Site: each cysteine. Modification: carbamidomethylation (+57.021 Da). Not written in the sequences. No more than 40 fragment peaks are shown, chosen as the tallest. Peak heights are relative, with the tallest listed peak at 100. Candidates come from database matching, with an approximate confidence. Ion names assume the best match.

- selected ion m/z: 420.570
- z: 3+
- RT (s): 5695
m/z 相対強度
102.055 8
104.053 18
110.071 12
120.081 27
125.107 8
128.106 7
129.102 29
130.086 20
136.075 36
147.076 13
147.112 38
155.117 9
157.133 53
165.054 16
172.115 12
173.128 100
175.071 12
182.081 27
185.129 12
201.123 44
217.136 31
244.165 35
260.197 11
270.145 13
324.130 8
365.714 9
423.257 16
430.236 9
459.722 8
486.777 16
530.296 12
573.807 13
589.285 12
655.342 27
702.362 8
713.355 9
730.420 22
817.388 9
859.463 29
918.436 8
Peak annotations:
Imm-E: 102.06
Imm-H: 110.07
y1-H2O+: 129.10
y1-NH3+: 130.09
Imm-Y: 136.08
internal SS-CO: 147.08
y1+: 147.11
a2+: 173.13
internal SS: 175.07
b2+: 201.12
y2+: 260.20
b3-H2O+: 270.15
internal EGH: 324.13
y6++: 365.71
y3+: 423.26
y7++: 430.24
y8++: 486.78
y9++: 530.30
y10++: 573.81
y6+: 730.42
y7+: 859.46
Interpretation: LSSLEGHIYLK (99%)
Mods: none
Calculated mass: 1258.6921 Da
Matched intensity: 58%
Bonds covered: 8 of 10
Protein match: Anillin (ANLN, Q9NQW6)
Stretches of unproven order: G6-I8

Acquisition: This one is from Homo sapiens. The sample: strain: K562; treatment: none (nuclear proteome); extract: nuclear extract, FASP digest; method: label-free, SAX fractionation; fraction: SAX pH 8. Fragmentation = HCD.